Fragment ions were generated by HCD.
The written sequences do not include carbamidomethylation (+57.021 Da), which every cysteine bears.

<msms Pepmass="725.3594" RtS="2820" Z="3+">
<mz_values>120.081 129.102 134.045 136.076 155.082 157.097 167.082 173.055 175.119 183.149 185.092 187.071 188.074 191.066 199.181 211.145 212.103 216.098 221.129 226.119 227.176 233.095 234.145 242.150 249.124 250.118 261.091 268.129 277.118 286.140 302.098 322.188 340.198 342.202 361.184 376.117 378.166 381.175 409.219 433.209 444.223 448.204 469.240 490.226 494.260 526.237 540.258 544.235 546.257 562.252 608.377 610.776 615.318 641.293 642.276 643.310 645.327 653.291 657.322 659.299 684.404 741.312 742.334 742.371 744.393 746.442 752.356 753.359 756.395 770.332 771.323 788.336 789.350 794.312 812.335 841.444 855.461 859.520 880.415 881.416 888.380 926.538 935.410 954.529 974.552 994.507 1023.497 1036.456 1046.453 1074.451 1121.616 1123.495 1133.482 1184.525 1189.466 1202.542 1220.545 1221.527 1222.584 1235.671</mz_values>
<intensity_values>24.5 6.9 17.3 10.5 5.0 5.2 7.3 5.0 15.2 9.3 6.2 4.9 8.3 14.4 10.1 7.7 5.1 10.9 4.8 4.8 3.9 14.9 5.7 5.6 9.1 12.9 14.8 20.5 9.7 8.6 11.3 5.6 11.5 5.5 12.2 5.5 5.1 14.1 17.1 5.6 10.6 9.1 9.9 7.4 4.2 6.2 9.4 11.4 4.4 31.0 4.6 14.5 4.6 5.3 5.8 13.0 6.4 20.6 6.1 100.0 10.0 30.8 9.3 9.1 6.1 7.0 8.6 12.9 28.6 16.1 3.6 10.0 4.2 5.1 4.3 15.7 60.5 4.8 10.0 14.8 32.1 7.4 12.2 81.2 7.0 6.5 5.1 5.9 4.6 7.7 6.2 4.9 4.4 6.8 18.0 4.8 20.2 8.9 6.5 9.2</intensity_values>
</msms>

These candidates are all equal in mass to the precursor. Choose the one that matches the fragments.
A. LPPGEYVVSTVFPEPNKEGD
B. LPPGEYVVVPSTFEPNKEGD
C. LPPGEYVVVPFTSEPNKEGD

(B)
Ion types: b and y; matched: 11 for A, 17 for B and 15 for C.

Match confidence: 0.99
Fragment annotation: 120.081 imm. F | 134.045 y1 | 136.076 imm. Y | 155.082 int(PG) | 157.097 int(PS-CO) | 167.082 int(PS-H2O) | 173.055 y2-H2O | 183.149 a2 | 185.092 int(PS) | 187.071 int(GE) | 191.066 y2 | 211.145 b2 | 212.103 int(PN) | 221.129 int(TF-CO) | 249.124 int(TF) | 268.129 int(PST-H2O) | 277.118 int(FE) | 286.140 int(PST) | 302.098 y3-H2O | 340.198 int(PNK) | 378.166 int(TFE) | 381.175 int(PPGE) | 433.209 int(PSTF) | 448.204 y4 | 469.240 int(EPNK) | 494.260 b5 | 544.235 y5-H2O | 546.257 int(PGEYV) | 562.252 y5 | 610.776 y11 2+ | 641.293 y6-H2O | 642.276 y6-NH3 | 643.310 int(PPGEYV) | 645.327 int(PGEYVV) | 657.322 b6 | 659.299 y6 | 756.395 b7 | 770.332 y7-H2O | 771.323 y7-NH3 | 788.336 y7 | 855.461 b8 | 926.538 a9 | 935.410 y8 | 954.529 b9 | 1036.456 y9 | 1123.495 y10 | 1202.542 y11-H2O | 1220.545 y11